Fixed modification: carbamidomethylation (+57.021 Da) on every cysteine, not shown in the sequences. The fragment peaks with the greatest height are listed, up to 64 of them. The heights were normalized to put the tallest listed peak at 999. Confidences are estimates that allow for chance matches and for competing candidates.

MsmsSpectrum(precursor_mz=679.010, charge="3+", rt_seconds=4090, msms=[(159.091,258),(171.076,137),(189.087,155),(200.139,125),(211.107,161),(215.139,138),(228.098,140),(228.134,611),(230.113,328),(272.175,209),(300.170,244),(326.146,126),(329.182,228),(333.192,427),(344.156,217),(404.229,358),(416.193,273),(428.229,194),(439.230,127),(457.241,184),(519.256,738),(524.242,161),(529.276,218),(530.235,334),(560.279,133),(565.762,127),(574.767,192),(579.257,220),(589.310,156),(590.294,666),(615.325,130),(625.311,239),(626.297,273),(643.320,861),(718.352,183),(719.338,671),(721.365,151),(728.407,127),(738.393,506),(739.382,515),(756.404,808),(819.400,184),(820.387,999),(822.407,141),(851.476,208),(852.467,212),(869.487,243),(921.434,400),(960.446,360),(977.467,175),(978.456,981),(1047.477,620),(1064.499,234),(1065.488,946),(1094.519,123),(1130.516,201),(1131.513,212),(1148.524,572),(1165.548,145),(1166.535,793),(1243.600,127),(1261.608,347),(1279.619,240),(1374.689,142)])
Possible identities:
1. INTQWLLTSGTTEAN(deam)AWK: secure
Mods: deamidation on N15
Formula: C91H139N23O30
Calculated monoisotopic mass: 2034.0058 Da
Backbone bonds with an ion: 15 of 17
Protein: Streptavidin (P22629)
Position in protein: 128-145
Observed mass: 2034.008 Da
Identified fragments:
333.19 y2+
404.23 y3+
519.26 y4+
590.29 y5+
719.34 y6+
820.39 y7+
921.43 y8+
978.46 y9+
1065.49 y10+
1166.54 y11+
1279.62 y12+
228.13 b2+
329.18 b3+
457.24 b4+
643.32 b5+
756.40 b6+
869.49 b7+
960.45 y9-H2O+
1047.48 y10-H2O+
524.24 y10-H2O++
1148.52 y11-H2O+
574.77 y11-H2O++
1261.61 y12-H2O+
1374.69 y13-H2O+
211.11 b2-NH3+
439.23 b4-H2O+
625.31 b5-H2O+
626.30 b5-NH3+
738.39 b6-H2O+
739.38 b6-NH3+
851.48 b7-H2O+
852.47 b7-NH3+
200.14 a2+
615.33 a5+
728.41 a6+
171.08 internal TS-H2O
189.09 internal TS
215.14 internal LT
230.11 internal TQ
272.18 internal WL-CO
300.17 internal WL
326.15 internal NTQ-H2O
344.16 internal NTQ
416.19 internal TQW
428.23 internal QWL
529.28 internal TQWL
530.24 internal NTQW
159.09 imm W

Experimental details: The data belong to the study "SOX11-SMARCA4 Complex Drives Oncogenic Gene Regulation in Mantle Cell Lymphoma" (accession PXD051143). Source species: Homo sapiens. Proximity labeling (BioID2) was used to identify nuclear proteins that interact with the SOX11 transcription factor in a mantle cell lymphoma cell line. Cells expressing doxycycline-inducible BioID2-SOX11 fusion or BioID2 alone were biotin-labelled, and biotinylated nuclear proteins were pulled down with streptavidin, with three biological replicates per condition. The sample: strain: JVM2; material: nuclear protein extract; genotype: BioID2-SOX11 fusion; treatment: doxycycline 0.1 ug/mL and biotin 50 uM; time: 24 h; extract: streptavidin pull-down of biotinylated proteins. Digestion: trypsin. Acquired on Orbitrap Fusion Lumos with HCD.